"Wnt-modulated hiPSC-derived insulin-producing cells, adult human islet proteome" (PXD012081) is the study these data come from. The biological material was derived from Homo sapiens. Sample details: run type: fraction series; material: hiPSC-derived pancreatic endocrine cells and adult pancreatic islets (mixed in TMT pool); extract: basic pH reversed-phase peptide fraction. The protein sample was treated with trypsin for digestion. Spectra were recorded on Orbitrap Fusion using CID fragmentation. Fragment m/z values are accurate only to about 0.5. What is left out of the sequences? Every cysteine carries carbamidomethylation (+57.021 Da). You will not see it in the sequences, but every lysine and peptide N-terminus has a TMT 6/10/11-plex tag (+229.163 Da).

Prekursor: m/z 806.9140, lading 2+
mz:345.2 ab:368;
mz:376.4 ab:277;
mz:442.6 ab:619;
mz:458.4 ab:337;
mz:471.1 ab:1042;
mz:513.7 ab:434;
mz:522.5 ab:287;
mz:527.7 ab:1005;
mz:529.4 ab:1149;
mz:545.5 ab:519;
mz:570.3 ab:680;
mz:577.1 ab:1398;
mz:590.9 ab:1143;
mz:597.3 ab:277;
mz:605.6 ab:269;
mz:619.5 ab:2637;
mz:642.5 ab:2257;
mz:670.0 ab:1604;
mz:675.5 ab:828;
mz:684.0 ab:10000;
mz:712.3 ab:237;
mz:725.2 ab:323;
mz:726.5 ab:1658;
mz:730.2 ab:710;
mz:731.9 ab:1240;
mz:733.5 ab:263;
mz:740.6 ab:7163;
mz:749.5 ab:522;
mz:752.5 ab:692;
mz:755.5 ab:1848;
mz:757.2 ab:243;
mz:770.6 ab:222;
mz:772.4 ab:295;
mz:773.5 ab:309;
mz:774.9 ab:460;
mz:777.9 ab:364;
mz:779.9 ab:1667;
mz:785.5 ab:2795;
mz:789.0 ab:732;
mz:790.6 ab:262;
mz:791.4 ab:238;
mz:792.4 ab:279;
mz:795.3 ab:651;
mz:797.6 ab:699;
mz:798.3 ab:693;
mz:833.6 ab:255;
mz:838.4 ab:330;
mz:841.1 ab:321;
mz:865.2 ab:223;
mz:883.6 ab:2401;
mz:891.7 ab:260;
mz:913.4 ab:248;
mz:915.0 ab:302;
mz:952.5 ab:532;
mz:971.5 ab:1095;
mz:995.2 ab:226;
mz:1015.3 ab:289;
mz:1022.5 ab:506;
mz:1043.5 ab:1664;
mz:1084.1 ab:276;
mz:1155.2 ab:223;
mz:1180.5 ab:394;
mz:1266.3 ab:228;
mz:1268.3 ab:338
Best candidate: DLAILQCHGELD
Certainty: 0.99
Mods: only the fixed ones; Formula: C66[13C]4H114N17[15N]O23S; Calculated mass: 1611.8129 Da; Mass error: +0.3 ppm; Matched intensity: 55%; From protein: Acyl-protein thioesterase 2 (LYPLA2, O95372); Taxon: Homo sapiens; Precursor neutral mass: 1611.813 Da
Annotation:
| m/z | ion |
|---|---|
| 345.2 | b1 |
| 458.4 | b2 |
| 529.4 | b3 |
| 570.3 | y5 |
| 590.9 | b8^2+ |
| 619.5 | b9^2+ |
| 642.5 | b4 |
| 684.0 | b10^2+ |
| 712.3 | y6-H2O |
| 730.2 | y6 |
| 740.6 | b11^2+ |
| 755.5 | b5 |
| 883.6 | b6 |
| 971.5 | y8 |
| 1043.5 | b7 |